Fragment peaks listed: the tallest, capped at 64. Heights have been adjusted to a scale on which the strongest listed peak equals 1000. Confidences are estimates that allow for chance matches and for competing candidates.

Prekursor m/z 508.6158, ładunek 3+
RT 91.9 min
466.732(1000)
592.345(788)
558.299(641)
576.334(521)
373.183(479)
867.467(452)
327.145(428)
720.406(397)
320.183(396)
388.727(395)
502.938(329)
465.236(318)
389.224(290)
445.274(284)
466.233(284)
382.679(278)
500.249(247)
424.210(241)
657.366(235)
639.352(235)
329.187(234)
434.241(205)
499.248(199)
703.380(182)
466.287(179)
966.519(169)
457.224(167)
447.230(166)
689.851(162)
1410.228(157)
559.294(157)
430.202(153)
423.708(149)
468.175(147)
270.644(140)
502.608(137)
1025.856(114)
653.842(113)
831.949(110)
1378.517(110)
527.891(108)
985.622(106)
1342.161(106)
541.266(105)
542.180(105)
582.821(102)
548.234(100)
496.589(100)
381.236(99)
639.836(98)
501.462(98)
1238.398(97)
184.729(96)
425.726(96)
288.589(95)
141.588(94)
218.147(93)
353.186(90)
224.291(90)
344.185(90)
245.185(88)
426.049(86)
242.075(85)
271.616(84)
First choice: RTDGKVFQFLNAK
Confidence: 99%
Competing matches: none close
Modifications: none | Formula: C69H110N20O19 | Intensity explained: 45% | Backbone bonds with an ion: 8 of 12 | From protein: Large ribosomal subunit protein eL24 (RPL24, P83731) | Residues: 23-35 | Observed mass: 1522.826 Da | Order not shown by the fragments: R1-D3, L10-N11, A12-K13
Fragment assignments:
466.732(1000) ?
592.345(788) y5
558.299(641) b5
576.334(521) y10^2
373.183(479) b3
867.467(452) y7
327.145(428) ?
720.406(397) y6
320.183(396) b6-H2O^2
388.727(395) ?
502.938(329) prec-NH3^3
465.236(318) ?
389.224(290) ?
445.274(284) y4
466.233(284) ?
382.679(278) ?
500.249(247) ?
424.210(241) ?
657.366(235) b6
639.352(235) b6-H2O
329.187(234) b6^2
434.241(205) y7^2
499.248(199) ?
703.380(182) y6-NH3
466.287(179) ?
966.519(169) ?
457.224(167) ?
447.230(166) ?
689.851(162) ?
1410.228(157) ?
559.294(157) ?
430.202(153) b4
423.708(149) ?
468.175(147) ?
270.644(140) b5-H2O^2
502.608(137) prec-H2O^3
1025.856(114) ?
653.842(113) b11^2
831.949(110) ?
1378.517(110) ?
527.891(108) ?
985.622(106) ?
1342.161(106) ?
541.266(105) b5-NH3
542.180(105) ?
582.821(102) ?
548.234(100) ?
496.589(100) ?
381.236(99) ?
639.836(98) ?
501.462(98) ?
1238.398(97) ?
184.729(96) ?
425.726(96) y7-NH3^2
288.589(95) ?
141.588(94) ?
218.147(93) y2
353.186(90) ?
224.291(90) ?
344.185(90) ?
245.185(88) ?
426.049(86) ?
242.075(85) ?
271.616(84) ?

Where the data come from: The material is from Homo sapiens. Experimental condition: material: peripheral blood mononuclear cells; clinical group: acute myeloid leukemia; extract: HLA-bound peptides (immunoprecipitation). Peptides analyzed as is, no protease digest. Which fragmentation method? CID.